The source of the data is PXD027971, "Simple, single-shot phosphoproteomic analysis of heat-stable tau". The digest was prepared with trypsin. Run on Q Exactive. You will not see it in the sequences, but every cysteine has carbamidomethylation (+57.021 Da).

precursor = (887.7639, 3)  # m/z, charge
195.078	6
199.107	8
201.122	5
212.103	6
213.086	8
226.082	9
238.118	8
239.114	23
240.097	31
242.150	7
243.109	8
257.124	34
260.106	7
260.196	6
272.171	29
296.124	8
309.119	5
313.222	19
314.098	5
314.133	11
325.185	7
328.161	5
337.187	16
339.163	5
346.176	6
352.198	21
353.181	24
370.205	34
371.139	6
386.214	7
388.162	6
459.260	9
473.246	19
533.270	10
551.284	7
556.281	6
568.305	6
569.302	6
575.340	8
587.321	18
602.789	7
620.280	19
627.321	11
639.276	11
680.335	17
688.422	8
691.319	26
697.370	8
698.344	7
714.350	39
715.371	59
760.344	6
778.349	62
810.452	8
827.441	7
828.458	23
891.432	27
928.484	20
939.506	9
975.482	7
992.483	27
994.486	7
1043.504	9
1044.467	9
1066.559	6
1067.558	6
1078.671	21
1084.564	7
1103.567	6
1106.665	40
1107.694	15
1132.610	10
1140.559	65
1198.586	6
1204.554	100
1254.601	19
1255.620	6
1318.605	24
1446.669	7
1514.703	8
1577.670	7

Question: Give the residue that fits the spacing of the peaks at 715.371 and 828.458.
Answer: gap=113.087; residue=leucine or isoleucine (L/I); residue mass=113.084

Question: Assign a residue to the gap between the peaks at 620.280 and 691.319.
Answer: Here the gap is 71.039, a match for alanine (A) with its residue mass of 71.037.

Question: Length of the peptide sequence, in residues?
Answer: 23 amino acid residues.

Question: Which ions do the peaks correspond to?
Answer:
internal-PT	199.107
internal-LS	201.122
internal-NP	212.103
internal-PD	213.086
b2-H2O	239.114
b2-NH3	240.097
internal-QL	242.150
internal-QN	243.109
b2	257.124
internal-QM	260.106
y2	272.171
internal-PDT-H2O	296.124
internal-PDT	314.133
internal-PTF	346.176
b3-H2O	352.198
b3-NH3	353.181
b3	370.205
y3	386.214
internal-QQM	388.162
internal-LPTF	459.260
y4	473.246
b5-NH3	551.284
y5-CH4SO	556.281
b5	568.305
internal-PTFLQ	587.321
y11 2+	602.789
y5	620.280
y6-CH4SO	627.321
y6	691.319
b6-H2O	697.370
b6-NH3	698.344
y7-CH4SO	714.350
b6	715.371
y7-H2O	760.344
y7	778.349
b7-H2O	810.452
b7	828.458
y8	891.432
y9-CH4SO	928.484
b8-NH3	939.506
y9	992.483
y10-CH4SO	1043.504
b9-H2O	1066.559
b9-NH3	1067.558
b9	1084.564
y11-CH4SO	1140.559
b10-NH3	1198.586
y11	1204.554
y12-CH4SO	1254.601
y12	1318.605
y13	1446.669

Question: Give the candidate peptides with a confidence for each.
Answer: QQLPTFLQQMQNPDTLSAM(ox)SNPR
How sure: 99%
Competing matches: n/a

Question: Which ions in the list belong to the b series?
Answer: b2, b3, b5, b6, b7 and b9.

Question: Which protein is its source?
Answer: Ubiquilin-1 (Ubqln1, Q9JJP9, Rattus norvegicus), residues 430 to 452 (not unique: other genes encoding it, 1).